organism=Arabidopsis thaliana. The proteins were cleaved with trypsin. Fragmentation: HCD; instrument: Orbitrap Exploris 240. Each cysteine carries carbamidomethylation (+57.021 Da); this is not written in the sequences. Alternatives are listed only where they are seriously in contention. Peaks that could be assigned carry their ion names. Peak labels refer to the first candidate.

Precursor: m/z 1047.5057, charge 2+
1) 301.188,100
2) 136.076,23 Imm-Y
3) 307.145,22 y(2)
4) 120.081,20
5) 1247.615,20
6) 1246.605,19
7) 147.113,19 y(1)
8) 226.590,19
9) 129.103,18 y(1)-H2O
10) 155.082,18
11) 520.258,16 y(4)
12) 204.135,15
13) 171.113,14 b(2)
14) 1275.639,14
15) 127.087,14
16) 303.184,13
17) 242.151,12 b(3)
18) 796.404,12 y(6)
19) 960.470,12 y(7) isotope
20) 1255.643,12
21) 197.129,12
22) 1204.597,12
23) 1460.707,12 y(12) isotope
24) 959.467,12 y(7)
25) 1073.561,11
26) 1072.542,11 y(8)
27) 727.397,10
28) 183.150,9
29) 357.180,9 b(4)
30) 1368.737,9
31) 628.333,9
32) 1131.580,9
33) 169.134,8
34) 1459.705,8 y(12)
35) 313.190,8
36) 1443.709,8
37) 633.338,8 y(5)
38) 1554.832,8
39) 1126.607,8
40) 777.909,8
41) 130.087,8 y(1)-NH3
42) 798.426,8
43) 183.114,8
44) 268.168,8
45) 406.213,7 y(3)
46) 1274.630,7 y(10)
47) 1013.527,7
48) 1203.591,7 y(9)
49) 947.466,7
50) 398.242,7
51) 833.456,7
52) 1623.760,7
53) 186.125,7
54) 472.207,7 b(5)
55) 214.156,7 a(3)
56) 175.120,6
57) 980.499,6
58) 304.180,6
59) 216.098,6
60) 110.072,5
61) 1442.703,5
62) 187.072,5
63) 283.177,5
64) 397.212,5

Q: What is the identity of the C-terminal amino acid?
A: K, lysine.

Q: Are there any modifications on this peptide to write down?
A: No modifications to list.

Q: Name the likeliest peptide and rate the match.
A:
1. LGADDYGQAMLYYLNVCK (probable, 90%)

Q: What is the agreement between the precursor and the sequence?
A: theoretical_mz=1047.4872; error=+17.7 ppm.

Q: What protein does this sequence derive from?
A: Fructokinase-like 2, chloroplastic (FLN2, F4I0K2), residues 274 to 291 (not unique: other genes encoding it, 3).